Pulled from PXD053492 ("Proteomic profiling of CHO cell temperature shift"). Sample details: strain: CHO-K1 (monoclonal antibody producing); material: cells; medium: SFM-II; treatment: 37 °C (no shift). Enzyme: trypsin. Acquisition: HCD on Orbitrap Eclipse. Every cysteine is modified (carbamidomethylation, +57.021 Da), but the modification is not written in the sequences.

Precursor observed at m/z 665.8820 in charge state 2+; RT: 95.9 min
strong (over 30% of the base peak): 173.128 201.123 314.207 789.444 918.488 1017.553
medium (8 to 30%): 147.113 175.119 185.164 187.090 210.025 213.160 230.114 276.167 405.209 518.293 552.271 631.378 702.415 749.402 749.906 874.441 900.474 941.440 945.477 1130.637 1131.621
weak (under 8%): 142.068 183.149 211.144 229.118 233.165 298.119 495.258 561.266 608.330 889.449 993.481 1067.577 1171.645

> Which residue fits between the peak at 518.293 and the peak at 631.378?
Spacing 113.085 -> leucine or isoleucine (L/I), residue mass 113.084.

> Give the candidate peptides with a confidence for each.
1. SLLVESALLETR | 99%

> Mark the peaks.
173.128 = a2, 175.119 = y1, 185.164 = int. LV-CO, 201.123 = b2, 213.160 = int. LV, 229.118 = int. VE, 276.167 = y2, 314.207 = b3, 405.209 = y3, 518.293 = y4, 631.378 = y5, 702.415 = y6, 789.444 = y7, 900.474 = y8-H2O, 918.488 = y8, 1017.553 = y9, 1130.637 = y10

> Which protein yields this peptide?
E3 ubiquitin-protein ligase RNF213 (Rnf213, A0A9J7H2D3), residues 511 to 522 (shared; other genes: 1).

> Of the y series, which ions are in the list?
y1, y2, y3, y4, y5, y6, y7, y8, y9 and y10.

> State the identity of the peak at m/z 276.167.
You are looking at y2 at m/z 276.167, which corresponds to the last 2 residues (TR), charge 1+.